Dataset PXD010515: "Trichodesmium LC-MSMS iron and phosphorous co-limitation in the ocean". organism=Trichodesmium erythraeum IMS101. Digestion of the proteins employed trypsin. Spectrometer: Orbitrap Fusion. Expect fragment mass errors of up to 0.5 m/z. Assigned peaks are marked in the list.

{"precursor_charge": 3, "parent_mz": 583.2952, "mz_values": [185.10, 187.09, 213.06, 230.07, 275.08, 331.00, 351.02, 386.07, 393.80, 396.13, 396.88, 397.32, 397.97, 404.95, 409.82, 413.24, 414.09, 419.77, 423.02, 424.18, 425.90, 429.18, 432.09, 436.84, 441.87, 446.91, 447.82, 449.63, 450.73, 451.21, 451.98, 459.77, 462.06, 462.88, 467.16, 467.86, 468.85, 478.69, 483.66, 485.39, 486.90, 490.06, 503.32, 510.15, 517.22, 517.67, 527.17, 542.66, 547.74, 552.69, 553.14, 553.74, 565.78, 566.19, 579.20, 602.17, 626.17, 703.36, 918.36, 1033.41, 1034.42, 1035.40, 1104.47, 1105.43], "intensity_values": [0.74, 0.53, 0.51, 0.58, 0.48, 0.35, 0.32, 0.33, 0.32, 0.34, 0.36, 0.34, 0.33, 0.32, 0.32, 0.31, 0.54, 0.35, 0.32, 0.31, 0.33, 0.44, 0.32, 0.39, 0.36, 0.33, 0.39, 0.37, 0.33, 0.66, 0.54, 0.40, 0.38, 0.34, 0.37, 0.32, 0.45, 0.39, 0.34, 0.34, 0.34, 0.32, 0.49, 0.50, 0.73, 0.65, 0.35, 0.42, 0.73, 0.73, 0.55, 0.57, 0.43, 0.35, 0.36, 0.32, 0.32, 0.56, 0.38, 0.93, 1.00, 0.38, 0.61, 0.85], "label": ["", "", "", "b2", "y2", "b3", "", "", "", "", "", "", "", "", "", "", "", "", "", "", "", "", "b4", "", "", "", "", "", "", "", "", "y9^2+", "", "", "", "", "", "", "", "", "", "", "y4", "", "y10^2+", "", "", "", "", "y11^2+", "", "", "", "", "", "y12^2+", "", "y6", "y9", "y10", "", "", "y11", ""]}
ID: DNTTIVADGGTAEEVKK
Estimated probability: 0.99
Other possibilities: none
Modified residues: none | Calculated mass: 1746.8636 Da | Precursor mass error: +0.1 ppm | Share of listed intensity explained: 24% | Cleavages seen: 10 of 16 | Observed mass: 1746.864 Da